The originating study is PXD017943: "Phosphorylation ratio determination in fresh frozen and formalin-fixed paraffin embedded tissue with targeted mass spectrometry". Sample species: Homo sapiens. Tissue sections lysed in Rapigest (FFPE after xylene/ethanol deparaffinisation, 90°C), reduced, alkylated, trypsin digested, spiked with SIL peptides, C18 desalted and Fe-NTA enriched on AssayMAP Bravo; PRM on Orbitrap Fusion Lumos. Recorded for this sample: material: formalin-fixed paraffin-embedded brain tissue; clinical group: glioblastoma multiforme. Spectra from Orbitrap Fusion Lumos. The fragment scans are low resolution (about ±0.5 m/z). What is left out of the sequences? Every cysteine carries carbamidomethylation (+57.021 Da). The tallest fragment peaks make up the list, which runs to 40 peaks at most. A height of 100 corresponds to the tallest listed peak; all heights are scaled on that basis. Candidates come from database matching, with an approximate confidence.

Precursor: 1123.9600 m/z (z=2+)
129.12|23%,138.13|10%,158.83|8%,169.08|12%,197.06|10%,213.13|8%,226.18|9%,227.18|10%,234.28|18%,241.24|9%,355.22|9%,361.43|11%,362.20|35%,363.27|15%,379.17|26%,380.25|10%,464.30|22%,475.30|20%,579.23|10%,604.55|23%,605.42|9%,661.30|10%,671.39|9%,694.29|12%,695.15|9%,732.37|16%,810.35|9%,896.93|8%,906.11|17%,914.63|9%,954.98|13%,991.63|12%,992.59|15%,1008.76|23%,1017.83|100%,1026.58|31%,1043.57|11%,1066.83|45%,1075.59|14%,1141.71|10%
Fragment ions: no assignments
Proposed sequence: not identified